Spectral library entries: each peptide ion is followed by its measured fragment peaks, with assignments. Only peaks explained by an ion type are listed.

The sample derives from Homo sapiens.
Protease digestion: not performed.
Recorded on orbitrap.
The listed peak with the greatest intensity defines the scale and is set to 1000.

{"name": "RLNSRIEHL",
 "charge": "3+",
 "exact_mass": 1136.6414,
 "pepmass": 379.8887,
 "mz_values": [84.045, 86.097, 87.056, 102.056, 110.072, 112.088, 132.102, 249.100, 251.151, 267.109, 269.161, 270.193, 305.676, 370.734, 373.886, 384.237, 471.267, 610.346, 627.370, 723.422, 841.502, 852.472, 869.490, 978.561, 981.553, 989.533, 1006.556, 1137.652],
 "intensity_values": [25, 354, 17, 30, 535, 16, 124, 16, 41, 15, 29, 15, 18, 39, 11, 18, 11, 15, 142, 12, 458, 112, 1000, 731, 17, 50, 493, 404],
 "label": ["imm(E-H2O)", "imm(L/I)", "imm(N)", "imm(E)", "imm(H)", "imm(R-NH3)", "y1", "internal-EH-H2O", "y2-H2O", "internal-EH", "y2", "b2", "b5-NH3^2+", "b6^2+", "p-H2O^3+", "b3", "b4", "b5-NH3", "b5", "b6-NH3", "a7", "b7-NH3", "b7", "a8", "y8", "b8-NH3", "b8", "p"]}
Match confidence: almost certain

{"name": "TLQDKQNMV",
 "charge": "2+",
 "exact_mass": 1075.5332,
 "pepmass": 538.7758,
 "mz_values": [84.045, 84.081, 86.097, 87.056, 101.072, 104.053, 118.087, 187.145, 215.140, 242.150, 243.110, 244.093, 249.129, 343.199, 372.189, 406.202, 414.715, 422.705, 458.228, 500.249, 619.324, 696.377, 714.378, 717.328, 734.352, 811.393, 828.425, 844.402, 845.381, 862.409],
 "intensity_values": [98, 191, 123, 35, 190, 192, 71, 1000, 155, 17, 19, 29, 43, 22, 35, 17, 19, 28, 17, 26, 28, 26, 44, 23, 58, 22, 119, 43, 89, 65],
 "label": ["imm(Q-NH3)", "imm(K-NH3)", "imm(L/I)", "imm(N)", "imm(Q)", "imm(M)", "y1", "a2", "b2", "internal-LQ", "internal-QN", "internal-QD", "y2", "b3", "internal-QDK", "b7-NH3^2+", "b7^2+", "y7-H2O^2+", "b4", "internal-QDKQ", "y5", "b6-H2O", "b6", "y6-NH3", "y6", "b7-NH3", "b7", "y7-H2O", "y7-NH3", "y7"]}
Match confidence: almost certain

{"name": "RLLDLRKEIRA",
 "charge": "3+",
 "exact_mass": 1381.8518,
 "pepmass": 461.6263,
 "mz_values": [253.167, 270.196, 355.288, 359.240, 378.235, 383.276, 434.772, 443.286, 455.950, 481.279, 488.283, 498.305, 512.817, 527.333, 613.884, 616.376, 1113.672],
 "intensity_values": [31, 20, 12, 69, 15, 16, 92, 1000, 59, 78, 19, 585, 23, 41, 18, 54, 36],
 "label": ["b2-NH3", "b2", "a3", "y3", "y6-NH3^2+", "b3", "y7-NH3^2+", "y7^2+", "p-NH3^3+", "b4-NH3", "y4", "b4", "b8^2+", "internal-LRKE", "y10^2+", "y5", "y9"]}
Match confidence: almost certain

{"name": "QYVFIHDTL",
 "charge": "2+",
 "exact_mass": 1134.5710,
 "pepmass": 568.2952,
 "mz_values": [84.045, 86.097, 101.072, 110.072, 120.081, 132.102, 136.076, 189.087, 217.083, 251.151, 253.094, 264.135, 274.119, 275.101, 330.164, 354.140, 366.177, 373.189, 374.172, 385.704, 391.195, 398.221, 443.217, 467.226, 485.237, 493.740, 513.246, 520.256, 521.238, 559.290, 598.323, 633.340, 727.376, 745.389, 826.441, 844.462],
 "intensity_values": [170, 1000, 142, 813, 469, 231, 487, 69, 118, 147, 510, 404, 278, 79, 68, 176, 167, 192, 151, 223, 69, 201, 525, 260, 514, 160, 229, 375, 64, 179, 176, 367, 102, 300, 90, 177],
 "label": ["imm(Q-NH3)", "imm(L/I)", "a1", "imm(H)", "imm(F)", "y1", "imm(Y)", "internal-DT-CO", "internal-DT", "internal-IH", "internal-HD", "a2", "b2-H2O", "b2-NH3", "y3-H2O", "internal-HDT", "internal-IHD", "b3-H2O", "b3-NH3", "b6-H2O^2+", "b3", "internal-FIH", "b7-H2O^2+", "y4-H2O", "y4", "b8-H2O^2+", "internal-FIHD", "b4-H2O", "b4-NH3", "p-H2O^2+", "y5", "b5-H2O", "y6-H2O", "y6", "y7-H2O", "y7"]}
Match confidence: almost certain

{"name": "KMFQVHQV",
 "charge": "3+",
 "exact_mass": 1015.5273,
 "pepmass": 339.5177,
 "mz_values": [72.080, 84.045, 84.082, 101.072, 101.108, 110.072, 118.087, 120.081, 228.134, 229.120, 242.133, 243.116, 246.145, 260.143, 365.194, 366.176, 383.204, 389.201, 390.186, 407.216, 465.246, 482.273, 593.305, 617.315, 634.337],
 "intensity_values": [372, 469, 324, 155, 30, 275, 33, 1000, 65, 45, 30, 47, 38, 122, 93, 42, 93, 36, 35, 62, 49, 46, 48, 25, 26],
 "label": ["imm(V)", "imm(Q-NH3)", "imm(K-NH3)", "imm(Q)", "a1", "imm(H)", "y1", "imm(F)", "y2-H2O", "y2-NH3", "b2-H2O", "b2-NH3", "y2", "b2", "y3-H2O", "y3-NH3", "y3", "b3-H2O", "b3-NH3", "b3", "y4-NH3", "y4", "y5-NH3", "b5-NH3", "b5"]}
Match confidence: almost certain